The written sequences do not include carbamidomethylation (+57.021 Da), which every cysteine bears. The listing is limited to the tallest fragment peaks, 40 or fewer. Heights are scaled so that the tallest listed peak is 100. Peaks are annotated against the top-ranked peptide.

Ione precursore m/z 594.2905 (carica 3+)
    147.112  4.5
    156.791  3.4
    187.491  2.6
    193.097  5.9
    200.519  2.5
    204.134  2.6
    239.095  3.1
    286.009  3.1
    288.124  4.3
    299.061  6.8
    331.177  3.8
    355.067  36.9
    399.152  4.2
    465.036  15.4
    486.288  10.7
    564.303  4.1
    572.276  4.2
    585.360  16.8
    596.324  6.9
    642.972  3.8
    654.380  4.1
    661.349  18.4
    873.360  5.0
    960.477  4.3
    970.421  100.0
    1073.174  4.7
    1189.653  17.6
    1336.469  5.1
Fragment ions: y_1 +K 147.112, y_2 +G 204.134, y_6 564.303, y_7 +P 661.349, y_7++ 331.177, b_4 486.288, b_5 +V 585.360, b_8 +CTN 960.477
Rank 1: TK[+14.0157]E[+14.0157]VVCTNCPTGTTGK - 40%
Precursor neutral mass: 1779.850 Da

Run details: The sample material stems from Homo sapiens. The digestion used trypsin. Acquisition was done on Q Exactive.